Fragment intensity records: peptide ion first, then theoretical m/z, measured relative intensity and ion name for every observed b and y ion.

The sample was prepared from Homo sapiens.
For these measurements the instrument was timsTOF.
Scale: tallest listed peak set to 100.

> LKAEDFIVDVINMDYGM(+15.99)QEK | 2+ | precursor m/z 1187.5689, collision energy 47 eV
557.29: 65 "b5"; 608.27: 100 "y5"; 771.33: 40 "y6"; 1130.61: 81 "b10"; 1131.44: 36 "y9"; 1343.60: 76 "y11"; 1488.78: 33 "b13"

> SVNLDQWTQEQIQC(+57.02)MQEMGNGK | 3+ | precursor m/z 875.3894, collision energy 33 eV
301.15: 43 "b3"; 318.18: 23 "y3"; 375.20: 28 "y4"; 414.23: 86 "b4"; 447.69: 28 "y8++"; 506.24: 18 "y5"; 527.71: 45 "y9++"; 529.26: 19 "b5"; 591.74: 100 "y10++"; 635.28: 13 "y6"
648.28: 22 "y11++"; 657.32: 26 "b6"; 712.31: 35 "y12++"; 763.34: 9 "y7"; 776.83: 19 "y13++"; 840.86: 40 "y14++"; 843.40: 31 "b7"; 891.38: 25 "y15++"; 894.38: 25 "y8"; 944.45: 20 "b8"
984.42: 31 "y16++"; 1048.45: 16 "y17++"; 1054.41: 14 "y9"; 1072.51: 15 "b9"; 1105.97: 29 "y18++"; 1162.51: 17 "y19++"; 1182.47: 18 "y10"; 1201.55: 25 "b10"; 1219.53: 35 "y20++"; 1295.55: 17 "y11"
1329.61: 30 "b11"; 1423.61: 17 "y12"; 1442.69: 14 "b12"; 1570.75: 11 "b13"

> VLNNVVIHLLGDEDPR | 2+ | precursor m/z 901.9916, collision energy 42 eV
272.17: 100 "y2"; 441.25: 23 "b4"; 516.24: 75 "y4"; 540.31: 74 "b5"; 631.27: 43 "y5"; 639.38: 36 "b6"; 688.29: 43 "y6"; 752.47: 34 "b7"; 801.37: 54 "y7"; 889.53: 32 "b8"
914.46: 42 "y8"; 1002.61: 52 "b9"; 1051.52: 68 "y9"; 1115.69: 47 "b10"; 1164.60: 30 "y10"; 1287.74: 38 "b12"; 1531.81: 30 "b14"

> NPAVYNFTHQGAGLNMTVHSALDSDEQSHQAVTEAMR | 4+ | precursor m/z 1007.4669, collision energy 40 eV
306.16: 23 "y2"; 521.76: 32 "y9++"; 586.78: 58 "b10++"; 607.29: 50 "y5"; 659.31: 55 "b6"; 735.86: 69 "b14++"; 777.39: 36 "y7"; 794.85: 100 "y14++"; 905.45: 51 "y8"; 987.94: 37 "y18++"
1042.51: 26 "y9"; 1156.53: 55 "y21++"